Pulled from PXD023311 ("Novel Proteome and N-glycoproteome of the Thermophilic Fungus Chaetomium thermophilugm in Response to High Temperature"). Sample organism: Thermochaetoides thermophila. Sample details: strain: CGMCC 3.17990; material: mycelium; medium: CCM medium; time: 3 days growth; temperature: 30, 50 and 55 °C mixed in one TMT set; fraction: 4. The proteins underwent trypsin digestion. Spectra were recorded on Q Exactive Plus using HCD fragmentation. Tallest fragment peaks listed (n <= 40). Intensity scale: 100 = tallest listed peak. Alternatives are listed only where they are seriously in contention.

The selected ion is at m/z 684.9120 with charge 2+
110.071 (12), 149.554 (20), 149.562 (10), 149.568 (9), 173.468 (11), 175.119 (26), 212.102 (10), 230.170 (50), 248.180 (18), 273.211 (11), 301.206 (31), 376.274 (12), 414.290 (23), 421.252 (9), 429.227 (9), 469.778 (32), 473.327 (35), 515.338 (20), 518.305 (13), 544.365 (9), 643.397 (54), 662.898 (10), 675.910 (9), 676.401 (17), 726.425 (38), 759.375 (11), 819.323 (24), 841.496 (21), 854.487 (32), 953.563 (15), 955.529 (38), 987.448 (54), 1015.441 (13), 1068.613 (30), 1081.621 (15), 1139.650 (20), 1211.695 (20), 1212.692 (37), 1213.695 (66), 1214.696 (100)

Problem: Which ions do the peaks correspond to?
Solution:
175.119  y1
726.425  y6
955.529  y8
1068.613  y9
301.206  b1
414.290  b2
515.338  b3
643.397  b4
854.487  b6
953.563  b7
1081.621  b8
273.211  a1
675.910  p-H2O 2+
676.401  p-NH3 2+
230.170  intact tag

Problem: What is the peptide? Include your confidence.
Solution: (tmt)-ALTQPNVQIR [confident, 99%]